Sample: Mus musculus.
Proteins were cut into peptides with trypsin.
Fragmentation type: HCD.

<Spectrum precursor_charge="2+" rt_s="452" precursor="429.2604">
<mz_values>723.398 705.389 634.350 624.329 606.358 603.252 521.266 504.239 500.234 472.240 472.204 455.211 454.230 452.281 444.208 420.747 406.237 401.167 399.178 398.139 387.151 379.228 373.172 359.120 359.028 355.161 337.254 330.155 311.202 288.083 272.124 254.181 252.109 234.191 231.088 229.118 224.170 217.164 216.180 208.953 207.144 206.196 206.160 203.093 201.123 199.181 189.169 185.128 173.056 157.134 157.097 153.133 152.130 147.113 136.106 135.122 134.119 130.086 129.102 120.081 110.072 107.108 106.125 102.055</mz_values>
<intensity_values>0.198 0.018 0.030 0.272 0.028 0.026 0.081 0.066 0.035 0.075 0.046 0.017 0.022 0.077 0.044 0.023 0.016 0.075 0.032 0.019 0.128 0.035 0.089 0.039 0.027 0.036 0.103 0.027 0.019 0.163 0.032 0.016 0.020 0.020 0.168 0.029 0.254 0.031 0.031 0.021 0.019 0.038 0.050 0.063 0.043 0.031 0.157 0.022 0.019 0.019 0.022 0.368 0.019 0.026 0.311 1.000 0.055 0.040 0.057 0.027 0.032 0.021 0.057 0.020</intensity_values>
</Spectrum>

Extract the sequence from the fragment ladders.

Neutral precursor mass: 856.506 Da, from m/z 429.2604 at charge 2+.

The y ladder begins at 19.018 (water plus a proton) and is read from the C-terminus:
y1 153.133: +134.115 = K(+6.02)
y2 224.170: +71.037 = A
y3 337.254: +113.084 = L/I
y4 452.281: +115.027 = D
y6 624.329: +172.048 = perhaps D + G (order unknown)
y7 723.398: +99.069 = V
From the final y ion to the full peptide (MH+): 134.12 = K(+6.02)

b series, read from the N-terminus, beginning at a proton (1.007):
b 234.191: +233.184 = unidentified residues
b 406.237: +172.046 = perhaps D + G (order unknown)
b 521.266: +115.029 = D
b 634.350: +113.084 = L/I
b 705.389: +71.039 = A
Last b -> MH+ - H2O (whole peptide): 134.11 = K(+6.02)

So far the sequence reads K[Label:13C(6)]V[172.046]DLAK[Label:13C(6)], with masses in place of the unread parts. Each L may be isoleucine.

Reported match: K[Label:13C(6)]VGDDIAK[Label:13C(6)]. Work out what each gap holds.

- GD: calculated 172.048, observed 172.046
Peptide mass: 856.506 Da (calculated).

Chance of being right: 0.99
Fragment ions: 153.133 = y1, 224.170 = y2, 337.254 = y3, 452.281 = y4, 624.329 = y6, 723.398 = y7, 234.191 = b2, 406.237 = b4, 521.266 = b5, 634.350 = b6, 705.389 = b7, 135.122 = y1-H2O, 136.106 = y1-NH3, 206.160 = y2-H2O, 207.144 = y2-NH3, 216.180 = b2-H2O, 217.164 = b2-NH3, 504.239 = b5-NH3, 206.196 = a2, 606.358 = a6, 420.747 = p-NH3^2, 272.124 = int(VGD), 288.083 = int(GDD), 387.151 = int(VGDD), 401.167 = int(GDDI)